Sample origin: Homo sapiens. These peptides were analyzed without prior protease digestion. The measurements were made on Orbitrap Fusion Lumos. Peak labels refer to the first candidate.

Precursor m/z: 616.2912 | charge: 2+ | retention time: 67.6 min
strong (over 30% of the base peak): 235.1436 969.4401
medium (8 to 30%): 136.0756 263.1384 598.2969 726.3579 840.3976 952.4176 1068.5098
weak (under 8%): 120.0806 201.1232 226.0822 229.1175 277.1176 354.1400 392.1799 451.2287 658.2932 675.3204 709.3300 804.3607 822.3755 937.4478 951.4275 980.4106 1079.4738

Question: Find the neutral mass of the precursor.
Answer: Evaluating 2 × (m/z − 1.00728) gives 1230.568 Da.

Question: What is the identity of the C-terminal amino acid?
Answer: Phenylalanine (F)

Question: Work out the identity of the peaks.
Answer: 120.0806 is Imm-F | 136.0756 is Imm-Y | 201.1232 is VE-CO internal | 229.1175 is VE internal | 235.1436 is a2 | 263.1384 is b2 | 277.1176 is y2-H2O | 392.1799 is b3 | 451.2287 is y3 | 598.2969 is y4 | 709.3300 is y5-NH3 | 726.3579 is y5 | 840.3976 is y6 | 937.4478 is b7 | 951.4275 is y7-H2O | 952.4176 is y7-NH3 | 969.4401 is y7 | 1068.5098 is y8

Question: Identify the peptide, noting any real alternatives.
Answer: YVENQFREF, very high, 99%

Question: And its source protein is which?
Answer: Transferrin receptor protein 1 (TFRC, P02786), residues 168 to 176.